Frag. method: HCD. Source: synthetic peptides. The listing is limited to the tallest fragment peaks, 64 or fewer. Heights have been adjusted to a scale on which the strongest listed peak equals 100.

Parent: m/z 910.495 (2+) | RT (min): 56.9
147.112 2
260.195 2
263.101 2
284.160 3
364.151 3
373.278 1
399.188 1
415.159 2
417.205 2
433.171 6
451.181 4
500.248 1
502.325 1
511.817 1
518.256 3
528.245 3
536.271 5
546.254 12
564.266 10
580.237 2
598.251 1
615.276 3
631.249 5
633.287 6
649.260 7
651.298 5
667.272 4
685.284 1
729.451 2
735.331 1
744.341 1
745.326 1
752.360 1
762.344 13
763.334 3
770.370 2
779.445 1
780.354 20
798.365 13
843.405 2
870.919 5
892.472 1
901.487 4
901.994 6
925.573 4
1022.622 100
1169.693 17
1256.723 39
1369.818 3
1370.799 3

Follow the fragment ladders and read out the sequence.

Precursor neutral mass is 1818.975 Da (m/z 910.495, charge state 2+).

The y series is read from the C-terminus and starts from water plus a proton (19.018):
y1 147.112: +128.094 = K
y2 260.195: +113.083 = L/I
y3 373.278: +113.083 = L/I
y4 502.325: +129.047 = E
y6 729.451: +227.126 = possibly A + R, or L/I + N, or Q + V
y8 925.573: +196.122 = possibly P + V
y9 1022.622: +97.049 = P
y10 1169.693: +147.071 = F
y11 1256.723: +87.030 = S
y12 1369.818: +113.095 = L/I
Beyond the last y ion, up to the whole peptide (MH+): 450.16 = a gap, left open

b ladder as read from the N-terminus, with a proton (1.007) as the base:
b2 263.101: +262.094 = possibly D + F, or M + M
b3 364.151: +101.050 = T
b4 451.181: +87.030 = S
b5 564.266: +113.085 = L/I
b6 651.298: +87.032 = S
b7 798.365: +147.067 = F

Together the steps give <gap 262.094>TSLSFP<gap 196.122><gap 227.126>ELLK, with each open stretch written as its mass. I and L are not distinguished.

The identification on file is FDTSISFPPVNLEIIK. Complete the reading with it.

FD accounts for the 262.094 gap (calc. 262.095).
PV accounts for the 196.122 gap (calc. 196.121).
NL accounts for the 227.126 gap (calc. 227.127).
The whole peptide comes to 1818.977 Da, against 1818.975 measured.

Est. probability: 99%
Identified fragments:
  147.112 y1
  260.195 y2
  373.278 y3
  502.325 y4
  729.451 y6
  925.573 y8
  1022.622 y9
  511.817 y9^2
  1169.693 y10
  1256.723 y11
  1369.818 y12
  779.445 y14^2
  263.101 b2
  364.151 b3
  451.181 b4
  564.266 b5
  651.298 b6
  798.365 b7
  433.171 b4-H2O
  546.254 b5-H2O
  633.287 b6-H2O
  780.354 b7-H2O
  536.271 a5
  770.370 a7
  901.487 parent-H2O^2
  901.994 parent-NH3^2